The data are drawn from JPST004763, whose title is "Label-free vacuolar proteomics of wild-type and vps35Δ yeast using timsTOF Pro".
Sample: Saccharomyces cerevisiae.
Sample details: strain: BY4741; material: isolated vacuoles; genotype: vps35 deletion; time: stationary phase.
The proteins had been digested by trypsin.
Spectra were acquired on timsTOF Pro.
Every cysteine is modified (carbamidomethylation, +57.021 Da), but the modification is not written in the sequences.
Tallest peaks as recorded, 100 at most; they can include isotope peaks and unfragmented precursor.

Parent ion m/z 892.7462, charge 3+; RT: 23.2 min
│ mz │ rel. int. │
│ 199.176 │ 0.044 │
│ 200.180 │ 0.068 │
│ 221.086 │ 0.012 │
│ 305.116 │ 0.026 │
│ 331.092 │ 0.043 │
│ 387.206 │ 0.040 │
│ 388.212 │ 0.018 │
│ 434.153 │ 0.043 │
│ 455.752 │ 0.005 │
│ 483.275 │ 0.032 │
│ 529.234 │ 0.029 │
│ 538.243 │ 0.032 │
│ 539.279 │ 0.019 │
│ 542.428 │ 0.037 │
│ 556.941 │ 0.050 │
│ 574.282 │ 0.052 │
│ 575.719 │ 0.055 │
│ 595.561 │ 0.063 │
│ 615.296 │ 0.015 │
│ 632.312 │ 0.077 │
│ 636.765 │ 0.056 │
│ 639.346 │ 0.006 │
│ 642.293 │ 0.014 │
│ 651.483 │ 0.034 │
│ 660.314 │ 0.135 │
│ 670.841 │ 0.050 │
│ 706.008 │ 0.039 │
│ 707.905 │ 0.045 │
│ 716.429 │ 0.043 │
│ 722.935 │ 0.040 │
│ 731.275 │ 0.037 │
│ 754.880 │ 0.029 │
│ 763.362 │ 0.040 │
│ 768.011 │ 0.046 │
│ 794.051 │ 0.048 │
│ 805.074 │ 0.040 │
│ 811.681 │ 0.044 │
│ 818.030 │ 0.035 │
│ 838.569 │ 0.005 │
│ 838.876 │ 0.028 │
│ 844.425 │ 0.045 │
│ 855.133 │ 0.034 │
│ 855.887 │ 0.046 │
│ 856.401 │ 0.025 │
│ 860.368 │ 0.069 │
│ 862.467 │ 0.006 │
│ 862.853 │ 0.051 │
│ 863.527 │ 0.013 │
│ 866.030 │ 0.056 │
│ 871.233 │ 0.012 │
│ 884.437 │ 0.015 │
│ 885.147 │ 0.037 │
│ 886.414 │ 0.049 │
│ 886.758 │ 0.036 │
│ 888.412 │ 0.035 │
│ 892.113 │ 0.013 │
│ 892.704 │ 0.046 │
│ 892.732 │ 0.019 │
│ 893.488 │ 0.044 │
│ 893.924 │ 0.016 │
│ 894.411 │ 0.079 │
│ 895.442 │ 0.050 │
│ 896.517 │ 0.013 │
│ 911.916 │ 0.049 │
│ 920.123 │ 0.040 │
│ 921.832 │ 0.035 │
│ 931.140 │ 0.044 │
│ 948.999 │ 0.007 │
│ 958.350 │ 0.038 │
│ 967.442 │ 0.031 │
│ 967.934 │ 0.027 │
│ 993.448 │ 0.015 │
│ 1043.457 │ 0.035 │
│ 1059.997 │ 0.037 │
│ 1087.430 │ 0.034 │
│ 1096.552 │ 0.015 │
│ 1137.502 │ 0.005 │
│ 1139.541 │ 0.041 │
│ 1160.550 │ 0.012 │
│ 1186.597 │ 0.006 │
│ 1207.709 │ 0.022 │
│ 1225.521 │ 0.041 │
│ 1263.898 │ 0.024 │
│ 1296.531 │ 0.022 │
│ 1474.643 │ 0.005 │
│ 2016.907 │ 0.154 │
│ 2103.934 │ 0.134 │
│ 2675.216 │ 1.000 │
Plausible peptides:
* LLCWSPPHVDNGFWSDNIDEFK (confidence 0.90)
Mods: only the fixed ones; Chemical formula: C123H170N30O36S; Mass error: +2.0 ppm; Share of listed intensity explained: 17%; Protein's organism: Saccharomyces cerevisiae; Precursor neutral mass: 2675.217 Da; Residues whose order the peaks leave open: H8-W14, S15-I18, D19-K22
Interpreted peaks:
m/z 2016.907: y17
m/z 660.314: b5
m/z 2103.934: y18
m/z 911.916: y15++
m/z 199.176: a2
m/z 1225.521: y20++
m/z 387.206: b3
m/z 1043.457: y18-H2O++
m/z 538.243: y4
m/z 967.442: y8
m/z 388.212: b3 iso1
m/z 642.293: y10-NH3++